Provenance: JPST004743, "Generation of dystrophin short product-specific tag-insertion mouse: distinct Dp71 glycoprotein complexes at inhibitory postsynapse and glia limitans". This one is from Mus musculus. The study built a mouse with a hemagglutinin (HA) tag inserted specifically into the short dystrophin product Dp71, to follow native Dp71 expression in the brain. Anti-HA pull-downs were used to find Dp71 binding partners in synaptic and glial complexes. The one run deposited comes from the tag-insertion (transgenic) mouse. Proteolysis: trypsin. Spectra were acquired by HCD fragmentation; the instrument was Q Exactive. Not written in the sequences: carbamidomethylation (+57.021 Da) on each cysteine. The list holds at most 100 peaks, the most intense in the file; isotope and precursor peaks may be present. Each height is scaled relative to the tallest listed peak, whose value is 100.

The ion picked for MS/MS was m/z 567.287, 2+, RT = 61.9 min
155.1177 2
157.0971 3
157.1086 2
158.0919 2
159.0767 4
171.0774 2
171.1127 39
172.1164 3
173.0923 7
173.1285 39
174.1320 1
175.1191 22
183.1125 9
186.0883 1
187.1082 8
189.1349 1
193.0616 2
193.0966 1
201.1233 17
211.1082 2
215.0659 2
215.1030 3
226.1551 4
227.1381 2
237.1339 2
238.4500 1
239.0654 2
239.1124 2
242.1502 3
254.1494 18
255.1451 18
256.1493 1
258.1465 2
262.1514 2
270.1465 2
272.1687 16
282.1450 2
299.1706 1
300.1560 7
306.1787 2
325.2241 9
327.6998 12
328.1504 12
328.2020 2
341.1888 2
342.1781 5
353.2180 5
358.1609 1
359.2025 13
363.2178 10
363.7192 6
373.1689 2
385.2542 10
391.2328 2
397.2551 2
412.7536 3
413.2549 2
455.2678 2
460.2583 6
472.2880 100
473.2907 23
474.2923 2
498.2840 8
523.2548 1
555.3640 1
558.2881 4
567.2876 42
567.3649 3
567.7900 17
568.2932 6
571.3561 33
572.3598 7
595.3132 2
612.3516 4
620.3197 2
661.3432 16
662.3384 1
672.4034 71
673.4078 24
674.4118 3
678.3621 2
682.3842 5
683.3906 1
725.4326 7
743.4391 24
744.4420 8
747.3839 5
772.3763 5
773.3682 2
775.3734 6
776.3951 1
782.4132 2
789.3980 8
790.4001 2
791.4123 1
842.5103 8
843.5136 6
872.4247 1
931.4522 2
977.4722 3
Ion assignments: y1 at 175.1191, y2 at 262.1514, y3 at 359.2025, y5 at 678.3621, y7(2+) at 460.2583, b2 at 215.0659, b3 at 328.1504, b6 at 775.3734, b7 at 872.4247, y1-H2O at 157.1086, y1-NH3 at 158.0919, y3-H2O at 341.1888, y3-NH3 at 342.1781, y4-NH3 at 498.2840, y5-NH3 at 661.3432, y6-NH3 at 789.3980, a3 at 300.1560, prec-H2O(2+) at 558.2881, prec(2+) at 567.2876, prec(2+)+i at 567.7900, prec(2+)+2i at 568.2932, y6-NH3+i at 790.4001
Best hit: (fo)-GELQYRPSR
Match confidence: 85%
Also possible: none of these (prob. 15%)
Mods: formylation on the N-terminus
Elemental formula: C48H76N16O16
Theoretical neutral mass: 1132.5625 Da
Explained intensity: 22%
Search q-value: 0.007
Protein: TBC1 domain family member 10B (Tbc1d10b, Q8BHL3)
Position in protein: 612-620
Precursor neutral mass: 1132.559 Da
Stretches of unproven order: G1-E2, Y5-R6